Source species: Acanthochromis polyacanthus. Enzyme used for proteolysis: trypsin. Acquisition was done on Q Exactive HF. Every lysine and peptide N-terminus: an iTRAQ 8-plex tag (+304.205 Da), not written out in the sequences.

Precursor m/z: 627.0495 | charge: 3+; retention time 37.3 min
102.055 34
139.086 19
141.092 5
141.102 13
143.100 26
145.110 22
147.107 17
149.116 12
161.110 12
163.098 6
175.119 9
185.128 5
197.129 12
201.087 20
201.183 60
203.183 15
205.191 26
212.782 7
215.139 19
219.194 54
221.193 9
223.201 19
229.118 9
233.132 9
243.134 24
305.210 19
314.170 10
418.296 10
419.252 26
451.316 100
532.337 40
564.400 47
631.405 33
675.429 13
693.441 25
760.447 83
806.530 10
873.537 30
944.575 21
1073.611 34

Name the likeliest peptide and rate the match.
NLVELAELELK, probability 0.99

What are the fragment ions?
* 102.055 = imm. E
* 185.128 = int. LA
* 201.087 = int. AE
* 215.139 = int. EL-28
* 229.118 = int. VE
* 243.134 = int. EL
* 305.210 = intact tag
* 314.170 = int. ELA
* 419.252 = b1
* 451.316 = y1
* 532.337 = b2
* 564.400 = y2
* 631.405 = b3
* 675.429 = y3-18
* 693.441 = y3
* 760.447 = b4
* 806.530 = y4
* 873.537 = b5
* 944.575 = b6
* 1073.611 = b7

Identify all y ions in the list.
y1, y2, y3 and y4.

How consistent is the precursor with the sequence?
A theoretical m/z of 627.0502 puts the error at -1.1 ppm.

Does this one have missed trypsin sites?
The peptide contains none.